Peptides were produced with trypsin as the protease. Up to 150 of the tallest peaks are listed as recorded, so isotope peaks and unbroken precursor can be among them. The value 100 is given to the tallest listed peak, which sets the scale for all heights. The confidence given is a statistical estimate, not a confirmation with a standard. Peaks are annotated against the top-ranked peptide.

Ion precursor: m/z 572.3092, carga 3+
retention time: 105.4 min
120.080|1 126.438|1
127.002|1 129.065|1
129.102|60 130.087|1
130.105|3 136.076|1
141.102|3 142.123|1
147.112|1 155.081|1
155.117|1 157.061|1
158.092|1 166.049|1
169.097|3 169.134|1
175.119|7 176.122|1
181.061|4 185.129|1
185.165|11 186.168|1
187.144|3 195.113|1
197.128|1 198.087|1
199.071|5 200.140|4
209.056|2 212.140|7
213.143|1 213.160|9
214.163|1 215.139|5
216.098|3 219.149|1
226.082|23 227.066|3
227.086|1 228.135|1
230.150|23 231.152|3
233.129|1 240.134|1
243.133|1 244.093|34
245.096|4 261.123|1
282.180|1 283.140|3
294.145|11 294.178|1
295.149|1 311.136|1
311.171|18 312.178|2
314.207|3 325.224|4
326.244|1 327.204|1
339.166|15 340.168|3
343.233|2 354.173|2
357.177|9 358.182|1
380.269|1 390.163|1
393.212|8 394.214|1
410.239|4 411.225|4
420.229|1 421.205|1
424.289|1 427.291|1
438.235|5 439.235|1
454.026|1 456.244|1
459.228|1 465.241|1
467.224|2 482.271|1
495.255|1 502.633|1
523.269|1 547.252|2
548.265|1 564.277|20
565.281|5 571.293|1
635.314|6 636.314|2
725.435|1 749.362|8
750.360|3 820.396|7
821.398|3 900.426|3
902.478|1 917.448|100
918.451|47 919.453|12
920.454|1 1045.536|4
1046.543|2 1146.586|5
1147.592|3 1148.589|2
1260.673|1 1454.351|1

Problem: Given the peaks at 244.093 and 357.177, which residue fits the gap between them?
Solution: The two peaks differ by 113.084; this matches leucine or isoleucine (L/I), residue mass 113.084.

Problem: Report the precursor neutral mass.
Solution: A neutral mass of 1713.906 Da follows from (m/z − 1.00728) × 3.

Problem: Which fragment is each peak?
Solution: 175.119 is y1 +R, 467.224 is y3 +YE, 564.277 is y4 +P, 635.314 is y5 +A, 749.362 is y6 +N, 820.396 is y7 +A, 917.448 is y8 +P, 459.228 is y8^2+, 1045.536 is y9 +K, 523.269 is y9^2+, 1146.586 is y10 +T, 244.093 is b2 +EN, 357.177 is b3 +I, 456.244 is b4 +V, 158.092 is y1-17, 547.252 is y4-17, 900.426 is y8-17, 226.082 is b2-18, 227.066 is b2-17, 339.166 is b3-18, 438.235 is b4-18, 216.098 is a2, 141.102 is internal-PA-28, 169.097 is internal-PA, 185.165 is internal-IV-28, 187.144 is internal-LT-28, 197.128 is internal-LT-18, 200.140 is internal-NI-28, 212.140 is internal-TK-18, 213.160 is internal-IV, 215.139 is internal-LT, 228.135 is internal-NI, 230.150 is internal-TK, 233.129 is internal-PY-28, 261.123 is internal-PY, 283.140 is internal-PAN, 314.207 is internal-VLT, 325.224 is internal-LTK-18, 326.244 is internal-IVL, 327.204 is internal-NIV, 343.233 is internal-LTK, 390.163 is internal-PYE, 427.291 is internal-IVLT, 136.076 is imm. Y, 176.122 is y1 iso1, 186.168 is internal-IV-28 iso1, 213.143 is internal-TK-18 iso1, 214.163 is internal-IV iso1, 227.086 is b2-18 iso1, 231.152 is internal-TK iso1, 245.096 is b2 iso1, 340.168 is b3-18 iso1, 358.182 is b3 iso1, 439.235 is b4-18 iso1, 565.281 is y4 iso1, 636.314 is y5 iso1, 750.360 is y6 iso1, 821.398 is y7 iso1, 918.451 is y8 iso1, 919.453 is y8 iso2, 920.454 is y8 iso3, 1046.543 is y9 iso1, 1147.592 is y10 iso1, 1148.589 is y10 iso2

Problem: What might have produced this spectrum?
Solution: ENIVLTKPANAPYER - almost certain, 99%

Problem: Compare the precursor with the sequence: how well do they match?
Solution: The deviation from the calculated m/z of 572.3089 is +0.5 ppm.